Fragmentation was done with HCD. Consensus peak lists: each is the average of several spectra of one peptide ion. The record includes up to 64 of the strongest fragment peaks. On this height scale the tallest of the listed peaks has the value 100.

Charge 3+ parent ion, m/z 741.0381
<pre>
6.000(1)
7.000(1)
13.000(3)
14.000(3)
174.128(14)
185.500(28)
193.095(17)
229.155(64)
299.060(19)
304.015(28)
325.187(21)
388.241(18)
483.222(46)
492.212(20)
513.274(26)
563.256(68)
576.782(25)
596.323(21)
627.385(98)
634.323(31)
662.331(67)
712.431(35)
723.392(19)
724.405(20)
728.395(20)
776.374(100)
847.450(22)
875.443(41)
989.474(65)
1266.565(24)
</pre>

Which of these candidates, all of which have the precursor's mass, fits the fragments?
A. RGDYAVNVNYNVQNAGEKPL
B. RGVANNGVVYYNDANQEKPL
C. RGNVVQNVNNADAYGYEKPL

A, RGDYAVNVNYNVQNAGEKPL. Counting the matched b and y ions gives 11 for A, 2 for B and 2 for C.

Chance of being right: 0.99
Labelled peaks:
229.16,y2
492.21,b4
563.26,b5
576.78,b10++
596.32,y6-H2O
662.33,b6
723.39,y13++
728.40,y7
776.37,b7
847.45,a8
875.44,b8
989.47,b9
1266.57,b11